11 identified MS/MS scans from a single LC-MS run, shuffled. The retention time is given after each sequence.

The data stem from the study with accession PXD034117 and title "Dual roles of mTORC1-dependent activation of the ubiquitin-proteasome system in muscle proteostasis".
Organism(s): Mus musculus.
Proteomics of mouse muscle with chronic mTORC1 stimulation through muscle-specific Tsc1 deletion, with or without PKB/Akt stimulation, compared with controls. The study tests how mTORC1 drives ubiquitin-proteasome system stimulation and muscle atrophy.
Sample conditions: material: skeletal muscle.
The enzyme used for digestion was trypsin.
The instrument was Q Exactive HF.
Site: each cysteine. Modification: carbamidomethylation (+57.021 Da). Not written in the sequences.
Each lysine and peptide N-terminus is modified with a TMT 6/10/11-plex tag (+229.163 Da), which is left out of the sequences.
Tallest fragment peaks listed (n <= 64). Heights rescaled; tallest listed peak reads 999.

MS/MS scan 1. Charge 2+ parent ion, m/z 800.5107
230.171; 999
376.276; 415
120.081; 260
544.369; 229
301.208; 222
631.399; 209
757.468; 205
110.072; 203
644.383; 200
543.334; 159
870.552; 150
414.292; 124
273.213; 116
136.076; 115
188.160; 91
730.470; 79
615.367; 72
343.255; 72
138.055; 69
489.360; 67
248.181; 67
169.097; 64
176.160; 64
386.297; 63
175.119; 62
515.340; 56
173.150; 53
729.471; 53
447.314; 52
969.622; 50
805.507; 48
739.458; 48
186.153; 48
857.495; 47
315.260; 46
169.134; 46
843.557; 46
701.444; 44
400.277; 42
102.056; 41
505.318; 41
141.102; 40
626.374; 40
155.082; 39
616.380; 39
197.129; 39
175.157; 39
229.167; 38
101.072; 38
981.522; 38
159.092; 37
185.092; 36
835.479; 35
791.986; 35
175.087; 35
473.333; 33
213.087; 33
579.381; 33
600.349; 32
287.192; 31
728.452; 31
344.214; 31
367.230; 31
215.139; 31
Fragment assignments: y1 +K = 376.276; y2 +A = 447.314; y3 +P = 544.369; y4 +S = 631.399; y5 +V = 730.470; y6 +L = 843.557; b1 +A = 301.208; b2 +I = 414.292; b3 +E = 543.334; b4 +T = 644.383; b5 +L = 757.468; b6 +L = 870.552; b7 +V = 969.622; b4-18 = 626.374; b5-18 = 739.458; a1 = 273.213; a2 = 386.297; a3 = 515.340; a5 = 729.471; int. PA-28 = 141.102; int. PA = 169.097; int. SP = 185.092; int. TL-18 = 197.129; int. TL = 215.139; immonium E = 102.056; cleaved tag = 230.171
Suggested sequence: AIETLLVSPAK
Confidence: 0.99
Elution time: 68.6 minutes

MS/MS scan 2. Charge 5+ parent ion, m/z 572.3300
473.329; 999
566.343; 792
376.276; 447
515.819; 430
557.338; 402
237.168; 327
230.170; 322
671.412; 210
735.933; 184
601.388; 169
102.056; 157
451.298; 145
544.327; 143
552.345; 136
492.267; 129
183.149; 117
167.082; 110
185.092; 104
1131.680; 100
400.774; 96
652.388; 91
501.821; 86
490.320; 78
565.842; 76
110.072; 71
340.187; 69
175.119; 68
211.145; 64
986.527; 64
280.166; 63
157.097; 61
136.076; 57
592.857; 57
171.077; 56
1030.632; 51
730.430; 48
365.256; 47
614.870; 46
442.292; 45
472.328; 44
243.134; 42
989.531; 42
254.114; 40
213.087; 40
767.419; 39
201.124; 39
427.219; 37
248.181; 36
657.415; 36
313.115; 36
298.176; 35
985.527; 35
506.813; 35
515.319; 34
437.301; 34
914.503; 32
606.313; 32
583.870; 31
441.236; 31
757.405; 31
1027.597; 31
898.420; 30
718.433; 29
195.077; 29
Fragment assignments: y1 +K = 376.276; y2 +P = 473.329; y2^2 = 237.168; y4 +GA = 601.388; y5 +E = 730.430; y8 +PSL = 1027.597; y16^2 = 914.503; b3^2 +KAA = 365.256; b4^2 +A = 400.774; b5^2 +T = 451.298; b6 +E = 1030.632; b6^2 = 515.819; b7 +T = 1131.680; b7^2 = 566.343; b8^2 +P = 614.870; b9^2 +I = 671.412; b10^2 +E = 735.933; b5-18^2 = 442.292; b6-18^2 = 506.813; b7-18^2 = 557.338; int. PS-28 = 157.097; int. PS-18 = 167.082; int. PI-28 = 183.149; int. PS = 185.092; int. SL = 201.124; int. PI = 211.145; int. IE = 243.134; int. PSL-18 = 280.166; int. PSL = 298.176; int. PIE = 340.187; int. PSLE = 427.219; int. ETPI = 441.236; immonium E = 102.056; cleaved tag = 230.170
Suggested sequence: KAAATETPIETSTAPSLEGAPK
Confidence: 0.99
Elution time: 50.7 minutes

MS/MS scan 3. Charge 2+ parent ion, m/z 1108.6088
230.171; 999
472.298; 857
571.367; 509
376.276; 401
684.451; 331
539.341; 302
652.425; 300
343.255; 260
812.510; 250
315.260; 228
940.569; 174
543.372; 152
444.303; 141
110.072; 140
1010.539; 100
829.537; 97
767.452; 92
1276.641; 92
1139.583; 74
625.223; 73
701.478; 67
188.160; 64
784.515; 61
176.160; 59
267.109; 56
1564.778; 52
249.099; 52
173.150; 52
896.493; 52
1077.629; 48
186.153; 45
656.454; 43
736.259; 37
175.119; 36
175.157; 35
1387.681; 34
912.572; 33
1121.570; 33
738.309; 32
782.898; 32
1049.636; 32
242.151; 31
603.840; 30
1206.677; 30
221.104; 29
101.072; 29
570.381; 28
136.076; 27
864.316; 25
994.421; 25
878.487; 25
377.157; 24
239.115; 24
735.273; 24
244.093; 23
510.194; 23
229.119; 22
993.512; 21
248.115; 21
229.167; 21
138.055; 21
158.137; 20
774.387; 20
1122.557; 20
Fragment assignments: y1 +K = 376.276; y2 +Y = 539.341; y3 +I = 652.425; y4 +D = 767.452; y5 +E = 896.493; y6 +N = 1010.539; y7 +E = 1139.583; y8 +H = 1276.641; b1 +I = 343.255; b2 +E = 472.298; b3 +V = 571.367; b4 +L = 684.451; b5 +Q = 812.510; b6 +Q = 940.569; b7 +H = 1077.629; b8 +E = 1206.677; b8^2 = 603.840; b11 +NED = 1564.778; b11^2 = 782.898; y5-18 = 878.487; y6-17 = 993.512; y7-18 = 1121.570; y7-17 = 1122.557; y9-17 = 1387.681; b11-17^2 = 774.387; a1 = 315.260; a2 = 444.303; a3 = 543.372; a4 = 656.454; a5 = 784.515; a6 = 912.572; a7 = 1049.636; int. EV = 229.119; int. HE-28 = 239.115; int. LQ = 242.151; int. EN = 244.093; int. HE-18 = 249.099; int. HE = 267.109; int. HENE = 510.194; immonium Q = 101.072; immonium H = 110.072; immonium Y = 136.076; cleaved tag = 230.171
Suggested sequence: IEVLQQHENEDIYK
Confidence: 0.99
Elution time: 55.1 minutes

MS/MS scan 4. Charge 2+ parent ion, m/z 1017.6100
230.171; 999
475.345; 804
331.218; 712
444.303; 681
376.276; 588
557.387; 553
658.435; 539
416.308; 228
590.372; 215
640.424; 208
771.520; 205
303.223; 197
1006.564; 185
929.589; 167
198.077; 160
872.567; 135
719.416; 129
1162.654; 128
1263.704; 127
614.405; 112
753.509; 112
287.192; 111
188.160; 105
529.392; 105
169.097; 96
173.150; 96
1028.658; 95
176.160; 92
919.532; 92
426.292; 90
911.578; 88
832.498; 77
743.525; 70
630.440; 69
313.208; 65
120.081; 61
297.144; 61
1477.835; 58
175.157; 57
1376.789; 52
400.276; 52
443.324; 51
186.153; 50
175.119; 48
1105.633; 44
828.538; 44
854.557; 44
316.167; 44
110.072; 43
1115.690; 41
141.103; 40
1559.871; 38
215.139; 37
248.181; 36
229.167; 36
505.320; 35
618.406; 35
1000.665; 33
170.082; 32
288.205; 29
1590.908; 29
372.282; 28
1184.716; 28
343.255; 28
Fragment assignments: y1 +K = 376.276; y2 +V = 475.345; y3 +D = 590.372; y4 +E = 719.416; y5 +L = 832.498; y6 +S = 919.532; y7 +S = 1006.564; y8 +V = 1105.633; y9 +G = 1162.654; y10 +T = 1263.704; y11 +L = 1376.789; y12 +T = 1477.835; y13 +L = 1590.908; b1 +T = 331.218; b2 +I = 444.303; b3 +L = 557.387; b4 +T = 658.435; b5 +L = 771.520; b6 +T = 872.567; b7 +G = 929.589; b8 +V = 1028.658; b9 +S = 1115.690; b13 = 1559.871; b2-18 = 426.292; b4-18 = 640.424; b5-18 = 753.509; b6-18 = 854.557; b7-18 = 911.578; b10-18 = 1184.716; a1 = 303.223; a2 = 416.308; a3 = 529.392; a4 = 630.440; a5 = 743.525; a8 = 1000.665; int. LT = 215.139; cleaved tag = 230.171
Suggested sequence: TILTLTGVSSLEDVK
Confidence: 0.99
Elution time: 82.8 minutes

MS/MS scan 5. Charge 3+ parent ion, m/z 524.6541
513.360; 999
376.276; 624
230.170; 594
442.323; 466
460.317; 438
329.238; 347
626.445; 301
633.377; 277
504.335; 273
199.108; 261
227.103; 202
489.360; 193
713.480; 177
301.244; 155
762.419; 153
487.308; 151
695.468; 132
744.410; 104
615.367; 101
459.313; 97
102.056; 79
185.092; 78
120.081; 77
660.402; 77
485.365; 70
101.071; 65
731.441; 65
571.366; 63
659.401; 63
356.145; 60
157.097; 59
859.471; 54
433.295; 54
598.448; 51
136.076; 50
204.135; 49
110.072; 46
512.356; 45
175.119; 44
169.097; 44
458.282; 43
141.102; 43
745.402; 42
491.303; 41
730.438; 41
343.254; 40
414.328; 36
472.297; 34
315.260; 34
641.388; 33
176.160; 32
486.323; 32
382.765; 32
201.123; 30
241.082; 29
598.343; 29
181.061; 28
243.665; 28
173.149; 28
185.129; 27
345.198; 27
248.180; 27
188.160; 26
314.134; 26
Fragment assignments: y1 +K = 376.276; y2 +Q = 504.335; y3 +E = 633.377; y4 +E = 762.419; y5 +P = 859.471; b1 +V = 329.238; b2 +L = 442.323; b3 +A = 513.360; b4 +I = 626.445; b5 +S = 713.480; y2-18 = 486.323; y2-17 = 487.308; y3-18 = 615.367; y4-18 = 744.410; b5-18 = 695.468; a1 = 301.244; a2 = 414.328; a3 = 485.365; a4 = 598.448; int. SP-28 = 157.097; int. SP = 185.092; int. LA = 185.129; int. PE-28 = 199.108; int. IS = 201.123; int. PE = 227.103; int. SPE = 314.134; int. PEE = 356.145; immonium Q = 101.071; immonium E = 102.056; cleaved tag = 230.170
Suggested sequence: VLAISPEEQK
Confidence: 0.99
Elution time: 57.7 minutes

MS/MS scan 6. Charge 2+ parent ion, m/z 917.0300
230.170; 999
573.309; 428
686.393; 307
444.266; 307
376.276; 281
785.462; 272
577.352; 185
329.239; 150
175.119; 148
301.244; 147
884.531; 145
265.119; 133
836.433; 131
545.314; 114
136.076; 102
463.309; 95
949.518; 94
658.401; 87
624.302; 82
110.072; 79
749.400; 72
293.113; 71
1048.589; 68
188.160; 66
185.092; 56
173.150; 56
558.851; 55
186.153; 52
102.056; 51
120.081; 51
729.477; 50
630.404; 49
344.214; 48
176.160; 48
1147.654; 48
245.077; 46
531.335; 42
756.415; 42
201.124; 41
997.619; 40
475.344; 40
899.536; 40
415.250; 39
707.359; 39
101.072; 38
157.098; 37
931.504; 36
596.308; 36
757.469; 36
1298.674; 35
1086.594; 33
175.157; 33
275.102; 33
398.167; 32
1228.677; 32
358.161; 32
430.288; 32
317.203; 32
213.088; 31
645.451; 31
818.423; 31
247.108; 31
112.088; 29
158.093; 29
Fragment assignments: y1 +K = 376.276; y2 +S = 463.309; y3 +N = 577.352; y5 +GD = 749.400; y6 +S = 836.433; y7 +L = 949.518; y8 +V = 1048.589; y9 +V = 1147.654; b1 +V = 329.239; b2 +D = 444.266; b3 +E = 573.309; b4 +I = 686.393; b5 +V = 785.462; b6 +V = 884.531; b7 +L = 997.619; y6-18 = 818.423; y7-18 = 931.504; a1 = 301.244; a3 = 545.314; a4 = 658.401; a5 = 757.469; int. LS = 201.124; int. DE = 245.077; int. DEI = 358.161; immonium E = 102.056; cleaved tag = 230.170
Suggested sequence: VDEIVVLSGDNSK
Confidence: 0.99
Elution time: 65.6 minutes

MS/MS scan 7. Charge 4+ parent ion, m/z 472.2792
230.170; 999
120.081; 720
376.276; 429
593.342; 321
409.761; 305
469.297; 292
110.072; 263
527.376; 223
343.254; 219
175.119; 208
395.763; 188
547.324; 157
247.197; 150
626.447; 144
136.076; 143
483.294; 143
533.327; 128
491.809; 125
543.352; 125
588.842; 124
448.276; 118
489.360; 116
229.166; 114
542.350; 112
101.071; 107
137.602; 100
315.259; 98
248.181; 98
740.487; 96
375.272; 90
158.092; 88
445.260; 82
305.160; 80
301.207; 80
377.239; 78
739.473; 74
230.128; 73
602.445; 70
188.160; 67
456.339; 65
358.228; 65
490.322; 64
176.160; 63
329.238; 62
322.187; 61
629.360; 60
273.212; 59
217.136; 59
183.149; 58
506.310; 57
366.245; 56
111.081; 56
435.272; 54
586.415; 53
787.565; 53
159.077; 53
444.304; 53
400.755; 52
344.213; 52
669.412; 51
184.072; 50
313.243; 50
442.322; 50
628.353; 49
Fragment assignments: y1 +R = 175.119; y2 +F = 322.187; y3 +L = 435.272; y4 +A = 506.310; y5 +S = 593.342; b3^2 +KGS = 366.245; b4^2 +S = 409.761; b5^2 +F = 483.294; b6^2 +Q = 547.324; y1-17 = 158.092; y2-17 = 305.160; b4-18^2 = 400.755; b7-18^2 = 588.842; immonium Q = 101.071; immonium F = 120.081; cleaved tag = 230.170
Suggested sequence: KGSSFQTVSALFR
Confidence: 0.99
Elution time: 61.3 minutes

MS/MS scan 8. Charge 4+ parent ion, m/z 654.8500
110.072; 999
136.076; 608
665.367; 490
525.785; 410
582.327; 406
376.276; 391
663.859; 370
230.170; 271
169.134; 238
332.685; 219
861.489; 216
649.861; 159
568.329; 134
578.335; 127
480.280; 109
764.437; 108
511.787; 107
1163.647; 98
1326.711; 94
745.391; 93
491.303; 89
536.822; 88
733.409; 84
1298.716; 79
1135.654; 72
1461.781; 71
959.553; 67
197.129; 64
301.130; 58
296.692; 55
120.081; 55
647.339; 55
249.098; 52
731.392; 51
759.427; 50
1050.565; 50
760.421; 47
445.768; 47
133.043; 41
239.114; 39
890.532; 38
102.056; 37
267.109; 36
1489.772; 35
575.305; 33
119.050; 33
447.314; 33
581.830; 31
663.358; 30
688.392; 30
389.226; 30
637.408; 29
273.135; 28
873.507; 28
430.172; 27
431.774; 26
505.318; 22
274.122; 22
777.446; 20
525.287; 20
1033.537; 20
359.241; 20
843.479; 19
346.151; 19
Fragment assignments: y1 +K = 376.276; y2 +D = 491.303; y3 +S = 578.335; y4 +S = 665.367; y5 +V = 764.437; y6 +P = 861.489; b3^2 +RYD = 332.685; b4 +L = 777.446; b4^2 = 389.226; b5 +L = 890.532; b5^2 = 445.768; b6 +C = 1050.565; b6^2 = 525.785; b7 +L = 1163.647; b7^2 = 582.327; b8 +Y = 1326.711; b8^2 = 663.859; b9 +Y = 1489.772; b9^2 = 745.391; y6-18 = 843.479; b3-17 = 647.339; b4-17 = 760.421; b5-17 = 873.507; b6-17 = 1033.537; a7 = 1135.654; a8 = 1298.716; a9 = 1461.781; int. PV-28 = 169.134; int. PV = 197.129; int. HE-28 = 239.114; int. HE-18 = 249.098; int. HE = 267.109; int. YH-28 = 273.135; int. LC = 274.122; int. YH = 301.130; int. YHE = 430.172; immonium E = 102.056; immonium H = 110.072; immonium C(cam) = 133.043; immonium Y = 136.076; cleaved tag = 230.170
Suggested sequence: RYDLLCLYYHEPVSSDK
Confidence: 0.90
Elution time: 63.3 minutes

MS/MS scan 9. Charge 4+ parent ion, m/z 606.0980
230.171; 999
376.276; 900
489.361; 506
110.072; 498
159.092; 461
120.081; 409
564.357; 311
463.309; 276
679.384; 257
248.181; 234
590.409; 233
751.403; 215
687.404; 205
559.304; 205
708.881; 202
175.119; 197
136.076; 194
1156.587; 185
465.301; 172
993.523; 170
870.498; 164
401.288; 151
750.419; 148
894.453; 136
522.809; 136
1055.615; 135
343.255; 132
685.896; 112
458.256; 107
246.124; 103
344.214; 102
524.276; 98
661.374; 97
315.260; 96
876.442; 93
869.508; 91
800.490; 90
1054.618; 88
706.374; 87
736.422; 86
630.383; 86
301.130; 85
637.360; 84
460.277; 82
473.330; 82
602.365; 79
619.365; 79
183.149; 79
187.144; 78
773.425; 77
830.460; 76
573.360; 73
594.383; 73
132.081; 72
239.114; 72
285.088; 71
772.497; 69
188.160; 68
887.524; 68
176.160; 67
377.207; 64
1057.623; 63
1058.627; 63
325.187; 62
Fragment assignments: y1 +K = 376.276; y2 +L = 489.361; y3 +T = 590.409; b1 +N = 344.214; b2 +N = 458.256; b3 +T = 559.304; b4 +F = 706.374; b6 +TS = 894.453; b7 +V = 993.523; b8 +Y = 1156.587; b6-18 = 876.442; int. PLN = 325.187; immonium H = 110.072; immonium F = 120.081; immonium Y = 136.076; cleaved tag = 230.171
Suggested sequence: NNTFTSVYHTPLNLTLK
Confidence: 0.99
Elution time: 71.7 minutes

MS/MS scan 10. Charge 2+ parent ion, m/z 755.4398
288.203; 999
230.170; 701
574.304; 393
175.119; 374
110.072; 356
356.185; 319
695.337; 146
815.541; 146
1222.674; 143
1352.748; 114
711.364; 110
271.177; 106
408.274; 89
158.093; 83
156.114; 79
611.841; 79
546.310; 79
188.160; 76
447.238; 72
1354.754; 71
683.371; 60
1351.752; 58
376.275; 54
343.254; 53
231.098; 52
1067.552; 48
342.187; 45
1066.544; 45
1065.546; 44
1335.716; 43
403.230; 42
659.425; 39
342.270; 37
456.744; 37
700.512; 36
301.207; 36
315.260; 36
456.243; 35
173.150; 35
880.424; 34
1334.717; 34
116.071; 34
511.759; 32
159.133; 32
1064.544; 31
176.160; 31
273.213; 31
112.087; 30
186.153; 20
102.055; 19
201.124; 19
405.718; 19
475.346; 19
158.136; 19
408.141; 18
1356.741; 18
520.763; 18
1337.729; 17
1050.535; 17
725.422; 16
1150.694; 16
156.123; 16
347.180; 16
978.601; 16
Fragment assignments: y1 +R = 175.119; y2 +L = 288.203; y3 +D = 403.230; y5 +YE = 695.337; b1 +L = 343.254; b2 +K = 700.512; b3 +D = 815.541; b4 +Y = 978.601; b6 +ED = 1222.674; b6^2 = 611.841; y1-17 = 158.093; y2-17 = 271.177; a1 = 315.260; int. DYE = 408.141; immonium E = 102.055; immonium R-17 = 112.087; cleaved tag = 230.170
Suggested sequence: LKDYEDLR
Confidence: 0.99
Elution time: 41.9 minutes

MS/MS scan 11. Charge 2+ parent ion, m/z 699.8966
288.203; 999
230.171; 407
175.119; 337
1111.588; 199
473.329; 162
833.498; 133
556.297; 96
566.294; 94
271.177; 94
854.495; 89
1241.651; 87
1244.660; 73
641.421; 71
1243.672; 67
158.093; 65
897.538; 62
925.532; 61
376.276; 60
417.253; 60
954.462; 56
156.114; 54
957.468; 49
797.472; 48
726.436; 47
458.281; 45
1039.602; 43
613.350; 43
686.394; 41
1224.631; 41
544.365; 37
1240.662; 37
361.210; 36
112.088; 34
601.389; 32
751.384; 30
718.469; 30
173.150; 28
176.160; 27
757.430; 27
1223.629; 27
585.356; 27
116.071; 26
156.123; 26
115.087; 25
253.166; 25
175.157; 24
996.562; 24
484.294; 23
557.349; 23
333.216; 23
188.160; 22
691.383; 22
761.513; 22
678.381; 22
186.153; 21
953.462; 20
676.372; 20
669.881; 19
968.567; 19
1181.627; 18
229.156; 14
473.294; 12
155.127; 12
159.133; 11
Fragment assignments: y1 +R = 175.119; y2 +L = 288.203; y4 +YD = 566.294; b1 +M = 361.210; b2 +K = 718.469; b3 +D = 833.498; b4 +Y = 996.562; b5 +D = 1111.588; b5^2 = 556.297; y1-17 = 158.093; y2-17 = 271.177; a1 = 333.216; a4 = 968.567; p-17^2 = 691.383; int. KD = 473.294; int. KDYD = 751.384; immonium R-17 = 112.088; cleaved tag = 230.171
Suggested sequence: MKDYDLR
Confidence: 0.99
Elution time: 32.9 minutes